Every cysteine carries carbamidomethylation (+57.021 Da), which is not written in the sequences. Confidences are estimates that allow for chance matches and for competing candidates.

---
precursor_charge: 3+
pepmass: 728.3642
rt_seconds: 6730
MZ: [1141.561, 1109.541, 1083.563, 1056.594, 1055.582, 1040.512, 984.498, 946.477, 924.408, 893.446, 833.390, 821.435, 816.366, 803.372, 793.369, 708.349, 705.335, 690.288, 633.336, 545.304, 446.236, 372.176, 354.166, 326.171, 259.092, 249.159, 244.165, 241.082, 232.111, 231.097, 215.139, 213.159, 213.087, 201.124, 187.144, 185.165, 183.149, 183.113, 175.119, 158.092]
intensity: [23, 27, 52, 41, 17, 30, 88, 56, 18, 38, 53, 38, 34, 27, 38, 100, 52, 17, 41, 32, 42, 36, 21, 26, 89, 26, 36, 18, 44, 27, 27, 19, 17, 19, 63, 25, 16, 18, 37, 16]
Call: TLNCSNIASLYLQCVNNAK
Reliability: highly likely, 90%
Other candidates: nothing close
PTMs: only the fixed ones; Theoretical neutral mass: 2182.0511 Da; Mass error: +9.0 ppm; Share of listed intensity explained: 31%; Precursor neutral mass: 2182.071 Da
Peaks accounted for: a2 at 187.14, y2-NH3 at 201.12, b2 at 215.14, y4 at 446.24, y5 at 545.30, b6 at 690.29, y6 at 705.34, b7 at 803.37, y7-NH3 at 816.37, y7 at 833.39, y8 at 946.48, y9 at 1109.54

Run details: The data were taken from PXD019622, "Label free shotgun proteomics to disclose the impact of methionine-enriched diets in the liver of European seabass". Sample: Dicentrarchus labrax. Experimental condition: material: liver; time: 85 days of feeding. The protein sample was treated with trypsin for digestion. Spectra were acquired on Q Exactive.